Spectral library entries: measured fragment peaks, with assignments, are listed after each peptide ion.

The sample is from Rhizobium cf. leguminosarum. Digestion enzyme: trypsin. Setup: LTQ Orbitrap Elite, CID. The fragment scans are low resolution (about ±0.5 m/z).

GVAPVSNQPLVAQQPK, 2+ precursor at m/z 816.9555
[355.0] 2
[372.0] 2 "y3"
[500.1] 4 "y4"
[512.1] 2
[525.0] 3
[526.1] 3
[571.2] 15 "y5"
[572.2] 5 "y5+i"
[605.2] 2 "y11(2+)"
[608.1] 2 "b7-17"
[670.3] 3 "y6"
[694.8] 6
[695.2] 3
[697.6] 2
[703.3] 100 "y13(2+)"
[703.7] 71
[704.3] 3
[706.2] 3
[706.5] 4
[715.6] 2
[719.2] 3
[719.5] 3
[728.1] 2
[730.2] 2
[732.6] 3
[733.1] 3
[736.2] 10 "b8-17"
[737.2] 3 "b8-17+i"
[738.8] 24 "y14(2+)"
[739.3] 24
[741.7] 11
[742.1] 8
[750.7] 3
[751.0] 4
[753.3] 8 "b8"
[754.2] 2 "b8+i"
[798.8] 3
[799.3] 8
[807.7] 2
[808.3] 2
[880.4] 33 "y8"
[881.4] 12 "y8+i"
[963.4] 2 "b10"
[1008.4] 7 "y9"
[1009.4] 3 "y9+i"
[1045.4] 3 "b11-17"
[1062.4] 7 "b11"
[1063.5] 4 "b11+i"
[1108.3] 5
[1109.3] 3
[1122.5] 5 "y10"
[1123.5] 3 "y10+i"
[1133.5] 2 "b12"
[1209.6] 10 "y11"
[1210.5] 5 "y11+i"
[1261.5] 2 "b13"
[1262.6] 2 "b13+i"
[1271.4] 7
[1272.4] 3
[1276.4] 3
[1372.6] 2 "b14-17"
[1389.5] 3 "b14"
[1390.6] 3 "b14+i"
[1405.7] 3 "y13"
Assignment confidence: 99%

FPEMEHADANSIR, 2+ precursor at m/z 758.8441
[356.0] 22 "b3-18"
[358.0] 10 "y3-17"
[374.0] 11 "b3"
[375.1] 8 "y3"
[415.1] 5
[416.0] 5
[442.1] 15 "y8(2+)"
[442.5] 9
[477.0] 7 "a4"
[485.0] 6
[487.0] 9 "b4-18"
[489.1] 5 "y4"
[505.0] 7 "b4"
[530.2] 33
[531.2] 8
[560.2] 68 "y5"
[561.1] 13 "y5+i"
[572.2] 19 "y10(2+)"
[572.5] 15
[584.2] 7
[606.1] 10 "a5 or b11-18(2+)"
[627.6] 43
[628.1] 20
[634.1] 24 "b5"
[636.6] 39 "y11(2+)"
[637.0] 17
[675.2] 38 "y6"
[676.3] 16 "y6+i"
[685.2] 100 "y12(2+)"
[685.7] 69
[689.5] 5
[695.1] 6
[706.3] 5
[715.2] 7
[723.2] 5
[737.7] 6
[740.4] 26
[741.3] 52
[742.3] 8
[743.1] 8
[744.1] 5
[746.3] 57 "y7"
[747.2] 20 "y7+i"
[749.3] 5
[749.8] 71 "prec-18(2+)"
[750.2] 51
[771.1] 21 "b6"
[814.1] 8 "a7"
[842.1] 13 "b7"
[843.3] 8 "b7+i"
[883.3] 82 "y8"
[884.3] 32 "y8+i"
[957.3] 35 "b8"
[958.2] 17 "b8+i"
[978.8] 6
[994.4] 7 "y9-18"
[1012.4] 45 "y9"
[1013.4] 24 "y9+i"
[1028.3] 6 "b9"
[1143.4] 54 "y10"
[1144.4] 22 "y10+i"
[1272.4] 16 "y11"
[1273.4] 11 "y11+i"
[1342.5] 6 "b12"
Assignment confidence: 99%

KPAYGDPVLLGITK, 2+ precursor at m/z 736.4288
[208.9] 4
[226.0] 5 "b2"
[247.9] 8
[279.0] 15 "b3-18"
[361.1] 4 "y3"
[418.1] 8 "y4"
[458.1] 6
[460.1] 4 "b4"
[504.1] 20
[505.1] 5
[517.1] 4 "b5"
[531.3] 8 "y5"
[614.2] 8 "b6-18"
[615.1] 7
[632.2] 54 "b6"
[633.2] 18 "b6+i"
[644.4] 6 "y6"
[663.3] 8
[663.9] 4
[672.3] 62 "y13(2+)"
[672.8] 39
[711.1] 4
[718.3] 10
[718.8] 11
[719.2] 7
[726.9] 5
[727.4] 100 "prec-18(2+)"
[727.9] 82
[813.5] 7
[828.2] 5
[829.5] 6
[840.5] 97 "y8"
[841.5] 23 "y8+i"
[869.3] 7
[876.4] 41
[926.5] 4
[928.4] 5
[941.4] 11 "b9"
[942.5] 6 "b9+i"
[955.6] 9 "y9"
[984.5] 7
[1012.5] 22 "y10"
[1013.6] 15 "y10+i"
[1020.0] 27
[1037.5] 5 "b10-17"
[1054.7] 15 "b10"
[1055.6] 7 "b10+i"
[1055.8] 6
[1096.6] 6
[1111.6] 12 "b11"
[1112.6] 9 "b11+i"
[1175.6] 28 "y11"
[1176.6] 25 "y11+i"
[1206.7] 7 "b12-18"
[1219.4] 4
[1224.7] 22 "b12"
[1225.6] 17 "b12+i"
[1246.7] 29 "y12"
[1247.2] 4
[1247.6] 20
[1325.7] 10 "b13"
[1326.6] 8
[1343.8] 22 "y13"
[1344.7] 16 "y13+i"
Assignment confidence: 99%

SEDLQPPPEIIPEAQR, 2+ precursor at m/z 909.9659
[331.9] 8 "b3"
[357.0] 2
[374.1] 2
[417.0] 4 "a4"
[427.0] 3 "b4-18"
[442.1] 2
[445.0] 7 "b4"
[446.1] 1 "b4+i"
[526.8] 2
[527.3] 2
[538.1] 2
[540.2] 1
[545.2] 1
[555.2] 6 "b5-18"
[556.1] 1
[573.2] 12 "b5"
[574.2] 5 "b5+i"
[575.2] 6 "y10(2+)"
[575.8] 6
[576.2] 2
[600.2] 33 "y5"
[601.2] 9 "y5+i"
[605.2] 2
[623.8] 47 "y11(2+)"
[624.2] 39
[647.3] 2
[670.2] 2
[678.8] 2
[679.3] 2
[687.8] 2
[713.3] 6 "y6"
[714.4] 3 "y6+i"
[744.9] 1
[752.1] 1
[782.0] 1
[826.4] 2 "y7"
[827.4] 1 "y7+i"
[857.9] 1
[875.2] 3
[891.6] 2
[892.4] 6
[893.4] 2
[955.5] 2
[993.4] 2 "b9"
[1052.5] 6 "y9"
[1053.6] 3 "y9+i"
[1054.1] 1
[1106.5] 6 "b10"
[1107.5] 3 "b10+i"
[1132.6] 1
[1149.6] 9 "y10"
[1150.6] 5 "y10+i"
[1151.7] 1
[1202.6] 2 "b11-17"
[1219.6] 17 "b11"
[1220.6] 12 "b11+i"
[1221.6] 4
[1246.7] 100 "y11"
[1247.7] 64 "y11+i"
[1248.6] 19
[1300.8] 3
[1374.6] 1
[1375.7] 1
[1376.8] 1
Assignment confidence: 99%

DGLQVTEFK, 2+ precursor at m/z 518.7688
[215.0] 5
[239.9] 9
[241.0] 4
[241.9] 3
[258.0] 13 "a3"
[268.0] 7 "b3-18"
[286.0] 37 "b3"
[294.0] 30 "y2"
[295.0] 3
[303.1] 3
[357.1] 4
[367.0] 6
[367.6] 5
[376.1] 7 "y6(2+)"
[376.5] 3
[396.1] 8 "b4-18"
[405.1] 3 "y3-18"
[414.0] 24 "b4"
[415.1] 4 "b4+i"
[423.1] 26 "y3"
[424.1] 6 "y3+i"
[432.7] 16 "y7(2+)"
[433.1] 9
[450.0] 3
[452.2] 3
[461.1] 4 "y8(2+)"
[468.1] 6
[470.1] 3
[478.1] 9
[479.2] 4
[485.1] 7 "a5"
[495.2] 8 "b5-18"
[496.2] 11 "b5-17"
[497.1] 4 "b5-17+i"
[500.6] 5
[501.2] 7
[501.5] 6
[509.7] 42 "prec-18(2+)"
[510.2] 22
[524.2] 53 "y4"
[525.2] 15 "y4+i"
[567.2] 7
[596.3] 7 "b6-18"
[614.2] 11 "b6"
[615.3] 5 "b6+i"
[623.2] 82 "y5"
[624.2] 24 "y5+i"
[680.3] 9
[681.3] 3
[707.4] 3
[725.3] 5 "b7-18"
[733.3] 4 "y6-18"
[734.3] 5 "y6-17"
[743.3] 13 "b7"
[744.2] 3 "b7+i"
[751.3] 100 "y6"
[752.3] 34 "y6+i"
[822.4] 22
[823.3] 6
[864.4] 4 "y7"
[872.4] 5 "b8-18"
[873.4] 4
[890.4] 8 "b8"
[891.4] 3 "b8+i"
Assignment confidence: 99%